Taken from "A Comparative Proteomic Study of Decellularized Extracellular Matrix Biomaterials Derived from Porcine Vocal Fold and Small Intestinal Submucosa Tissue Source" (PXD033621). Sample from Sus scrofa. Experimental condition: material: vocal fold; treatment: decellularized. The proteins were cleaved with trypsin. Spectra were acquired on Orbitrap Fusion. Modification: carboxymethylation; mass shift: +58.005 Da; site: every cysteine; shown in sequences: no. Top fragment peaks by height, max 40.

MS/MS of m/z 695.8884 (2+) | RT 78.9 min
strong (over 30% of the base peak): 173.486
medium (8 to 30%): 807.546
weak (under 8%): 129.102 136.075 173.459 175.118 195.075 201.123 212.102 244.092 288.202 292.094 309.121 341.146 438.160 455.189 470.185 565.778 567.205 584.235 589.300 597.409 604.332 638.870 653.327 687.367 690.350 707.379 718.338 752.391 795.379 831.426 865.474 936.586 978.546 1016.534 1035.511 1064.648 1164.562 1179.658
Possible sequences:
- NPDQEPIPLVLR 99%
Formula: C62H103N17O19
Monoisotopic mass: 1389.7616 Da
Precursor mass error: +0.5 ppm
Share of listed intensity explained: 29%
Observed mass: 1389.762 Da
Peak annotations: 175.118 (y1), 195.075 (b2-NH3), 212.102 (b2), 288.202 (y2), 309.121 (b3-H2O), 341.146 (internal PDQ), 438.160 (b4-NH3), 455.189 (b4), 567.205 (b5-NH3), 584.235 (b5), 597.409 (y5), 638.870 (y11++), 687.367 (precursor-NH3++), 807.546 (y7), 936.586 (y8), 1064.648 (y9), 1179.658 (y10)